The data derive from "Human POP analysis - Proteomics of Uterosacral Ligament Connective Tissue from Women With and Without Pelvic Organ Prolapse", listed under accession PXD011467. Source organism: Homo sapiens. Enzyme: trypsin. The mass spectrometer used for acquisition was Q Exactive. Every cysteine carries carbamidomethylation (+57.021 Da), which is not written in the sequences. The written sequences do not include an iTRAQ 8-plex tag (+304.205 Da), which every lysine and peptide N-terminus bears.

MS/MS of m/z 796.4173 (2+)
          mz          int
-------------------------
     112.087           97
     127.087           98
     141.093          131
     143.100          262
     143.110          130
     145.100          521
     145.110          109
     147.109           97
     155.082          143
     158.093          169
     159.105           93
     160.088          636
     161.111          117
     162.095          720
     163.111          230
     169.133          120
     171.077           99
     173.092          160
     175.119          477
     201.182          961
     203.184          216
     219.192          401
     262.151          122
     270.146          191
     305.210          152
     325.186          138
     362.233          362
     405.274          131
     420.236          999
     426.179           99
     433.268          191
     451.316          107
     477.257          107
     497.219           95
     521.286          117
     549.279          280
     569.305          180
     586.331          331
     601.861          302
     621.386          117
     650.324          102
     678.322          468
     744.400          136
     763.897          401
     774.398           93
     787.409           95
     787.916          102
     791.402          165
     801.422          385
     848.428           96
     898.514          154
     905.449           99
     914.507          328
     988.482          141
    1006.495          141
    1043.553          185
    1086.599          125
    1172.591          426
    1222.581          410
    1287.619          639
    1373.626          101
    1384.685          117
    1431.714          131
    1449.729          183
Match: DEELGGTPVQSR
Conf.: secure, 99%
Other contenders: n/a
Mods: only the fixed ones; Chemical formula: C59[13C]7H110N19[15N]O25; Monoisotopic mass: 1590.8156 Da; Error: +2.8 ppm; Matched intensity: 39%; Cleavages seen: 9 of 11; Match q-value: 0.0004; Species: Homo sapiens; Measured neutral mass: 1590.820 Da
Fragment annotation: b1 (420.236) | y1 (175.119) | b3 (678.322) | y11 (1172.591) | y8 (801.422) | y5 (586.331) | y9 (914.507) | b2 (549.279) | y10 (1043.553) | y5-NH3 (569.305) | y1-NH3 (158.093) | b4 (791.402) | cleaved tag (305.210) | b7 (1006.495) | b7-H2O (988.482) | PVQ internal (325.186) | y7 (744.400) | y2 (262.151) | a2 (521.286) | precursor-H2O²⁺ M+1 (787.916) | a3 (650.324) | b6 (905.449) | imm(R-NH3) (112.087) | b5 (848.428) | precursor-H2O²⁺ (787.409)